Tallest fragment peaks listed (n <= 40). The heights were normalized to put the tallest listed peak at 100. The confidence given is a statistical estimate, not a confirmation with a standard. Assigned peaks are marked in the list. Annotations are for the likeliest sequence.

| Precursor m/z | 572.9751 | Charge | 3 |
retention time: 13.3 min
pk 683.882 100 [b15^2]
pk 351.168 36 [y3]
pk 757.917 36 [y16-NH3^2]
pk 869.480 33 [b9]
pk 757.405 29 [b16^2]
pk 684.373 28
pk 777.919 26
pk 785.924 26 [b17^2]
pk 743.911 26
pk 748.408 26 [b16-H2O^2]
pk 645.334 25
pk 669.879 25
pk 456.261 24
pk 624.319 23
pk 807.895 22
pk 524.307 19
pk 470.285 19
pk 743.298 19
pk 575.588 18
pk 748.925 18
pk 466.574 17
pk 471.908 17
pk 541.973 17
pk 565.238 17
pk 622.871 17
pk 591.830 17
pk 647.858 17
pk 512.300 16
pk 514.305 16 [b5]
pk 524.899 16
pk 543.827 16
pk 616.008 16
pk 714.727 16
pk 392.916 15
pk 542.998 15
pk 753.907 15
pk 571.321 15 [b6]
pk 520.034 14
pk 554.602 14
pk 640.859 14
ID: GQLKSGGQLKSGGPAFGQ
Confidence: strong, 90%
Also possible: none
Modifications: none; Molecular formula: C74H121N23O24; Precursor mass error: +4.6 ppm; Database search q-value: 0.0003

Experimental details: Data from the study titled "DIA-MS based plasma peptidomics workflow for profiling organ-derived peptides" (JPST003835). The material is from Mus musculus. Sample conditions: material: muscle; extract: endogenous peptide extract. The peptides went into the measurement without being digested by a protease. Spectrometer: timsTOF HT.